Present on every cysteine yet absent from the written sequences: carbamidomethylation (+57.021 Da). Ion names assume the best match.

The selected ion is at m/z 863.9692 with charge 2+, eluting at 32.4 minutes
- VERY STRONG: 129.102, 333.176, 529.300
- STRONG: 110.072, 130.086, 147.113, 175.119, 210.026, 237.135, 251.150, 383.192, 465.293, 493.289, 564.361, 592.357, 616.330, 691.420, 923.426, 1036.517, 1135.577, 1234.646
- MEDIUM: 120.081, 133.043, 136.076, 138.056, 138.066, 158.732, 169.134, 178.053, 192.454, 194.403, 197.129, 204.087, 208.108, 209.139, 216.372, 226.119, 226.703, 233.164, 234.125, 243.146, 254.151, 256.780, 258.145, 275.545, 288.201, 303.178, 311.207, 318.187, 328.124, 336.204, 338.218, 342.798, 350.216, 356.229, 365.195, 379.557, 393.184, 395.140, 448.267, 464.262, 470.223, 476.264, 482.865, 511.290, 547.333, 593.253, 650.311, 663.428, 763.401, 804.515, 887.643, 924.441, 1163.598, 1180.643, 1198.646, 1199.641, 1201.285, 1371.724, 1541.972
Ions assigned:
147.113 y1
333.176 y3
529.300 y5
616.330 y6
763.401 y7
923.426 y8
1036.517 y9
1135.577 y10
1234.646 y11
1371.724 y12
243.146 b2
356.229 b3
493.289 b4
592.357 b5
691.420 b6
804.515 b7
1198.646 b10
129.102 y1-H2O
130.086 y1-NH3
258.145 y2-H2O
511.290 y5-H2O
226.119 b2-NH3
338.218 b3-H2O
476.264 b4-NH3
1180.643 b10-H2O
465.293 a4
564.361 a5
663.428 a6
169.134 int. PV-CO
197.129 int. PV
209.139 int. HV-CO
237.135 int. HV
251.150 int. LH
254.151 int. PVG
336.204 int. HVV
365.195 int. NLH
383.192 int. PVGE
395.140 int. CFS
464.262 int. NLHV
110.072 immonium H
120.081 immonium F
133.043 immonium C(cam)
1199.641 b10 isotope
Candidate sequences:
1. KNLHVVLCFSPVGEK (almost certain, 99%)
Formula: C78H127N21O21S
Monoisotopic mass: 1725.9236 Da
Explained intensity: 77%
Backbone bonds with an ion: 11 of 14
Protein match: Dynein axonemal heavy chain 8 (DNAH8, Q96JB1)
Location: 2944-2958
Precursor neutral mass: 1725.924 Da

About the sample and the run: Sample origin: Homo sapiens. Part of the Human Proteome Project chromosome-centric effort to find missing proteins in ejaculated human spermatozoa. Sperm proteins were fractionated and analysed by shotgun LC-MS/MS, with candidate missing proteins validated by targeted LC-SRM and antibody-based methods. Recorded for this sample: material: ejaculated spermatozoa. The sample was digested using trypsin. Fragmentation: HCD.